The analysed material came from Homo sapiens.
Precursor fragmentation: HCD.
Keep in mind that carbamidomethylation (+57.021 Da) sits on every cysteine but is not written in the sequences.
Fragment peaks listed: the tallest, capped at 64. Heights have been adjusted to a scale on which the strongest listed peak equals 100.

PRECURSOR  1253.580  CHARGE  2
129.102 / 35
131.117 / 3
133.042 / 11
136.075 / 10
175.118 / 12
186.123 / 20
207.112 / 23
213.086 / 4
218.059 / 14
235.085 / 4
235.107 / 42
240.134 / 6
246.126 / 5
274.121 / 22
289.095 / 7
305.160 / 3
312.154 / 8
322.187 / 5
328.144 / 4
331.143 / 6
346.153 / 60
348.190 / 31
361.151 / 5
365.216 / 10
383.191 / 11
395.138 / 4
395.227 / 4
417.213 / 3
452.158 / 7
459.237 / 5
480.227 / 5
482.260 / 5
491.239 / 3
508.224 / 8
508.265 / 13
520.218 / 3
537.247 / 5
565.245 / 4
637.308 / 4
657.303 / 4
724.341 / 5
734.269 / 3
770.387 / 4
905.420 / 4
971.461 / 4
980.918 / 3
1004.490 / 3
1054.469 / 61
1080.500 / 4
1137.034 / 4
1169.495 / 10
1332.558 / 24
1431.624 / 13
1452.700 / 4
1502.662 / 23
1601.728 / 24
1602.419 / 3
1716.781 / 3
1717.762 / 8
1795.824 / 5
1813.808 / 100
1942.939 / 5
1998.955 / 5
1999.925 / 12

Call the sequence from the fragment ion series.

The precursor is at m/z 1253.580, its charge is 2+, and its neutral mass is 2505.145 Da.

Start at 19.018 (water plus a proton) and follow the y series from the C-terminus:
y1 175.118: +156.100 = R
y2 322.187: +147.069 = F
y3 508.265: +186.078 = W
y4 637.308: +129.043 = E
y5 724.341: +87.033 = S
y? 1054.469: +330.128 = residues left unassigned
y? 1169.495: +115.026 = D
y? 1332.558: +163.063 = Y
y? 1431.624: +99.066 = V
y? 1502.662: +71.038 = A
y? 1601.728: +99.066 = V
y? 1813.808: +212.080 = a mass that would fit D + P
Subtract the last y ion from the whole peptide (MH+): 692.34 = residues left unassigned

b series, reading in from the N-terminus, initial value a proton (1.007):
b2 235.107: +234.100 = a mass that would fit A + Y, or F + S, or H + P
b3 348.190: +113.083 = L/I
b4 508.224: +160.034 = C(+57.02)
b5 565.245: +57.021 = G
b? 905.420: +340.175 = residues left unassigned
b? 1004.490: +99.070 = V
b? 1452.700: +448.210 = residues left unassigned

Given the precursor mass, the b ion at 565.245 and the y ion at 1813.808 break bonds that are 128.11 apart: K

That gives [234.100 Da]LCGK[212.080 Da]VAVYD[330.128 Da]SEWFR; these steps do not settle the rest. Each L may be isoleucine.

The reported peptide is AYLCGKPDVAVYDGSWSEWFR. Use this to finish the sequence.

234.100: AY, 234.100 by calculation
212.080: PD, 212.080 by calculation
330.128: GSW, 330.133 by calculation
Calculated mass 2505.142 Da; observed 2505.145 Da.

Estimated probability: 99%
Marked peaks:
ion	m/z
y1	175.12
y2	322.19
y3	508.27
y4	637.31
y5	724.34
y8	1054.47
y9	1169.50
y10	1332.56
y11	1431.62
y12	1502.66
y13	1601.73
y14	1716.78
y15	1813.81
y16++	971.46
y17	1998.96
b2	235.11
b3	348.19
b4	508.22
b5	565.25
b8	905.42
b9	1004.49
b13	1452.70
y2-NH3	305.16
y3-NH3	491.24
y15-H2O	1795.82
a2	207.11
a4	480.23
a5	537.25
GK internal	186.12
PD internal	213.09
CG internal	218.06
LC-CO internal	246.13
LC internal	274.12
PDV internal	312.15
LCG internal	331.14
CGK internal	346.15
SWS internal	361.15
PDVA internal	383.19
LCGK internal	459.24
PDVAV internal	482.26
immonium C(cam)	133.04
immonium Y	136.08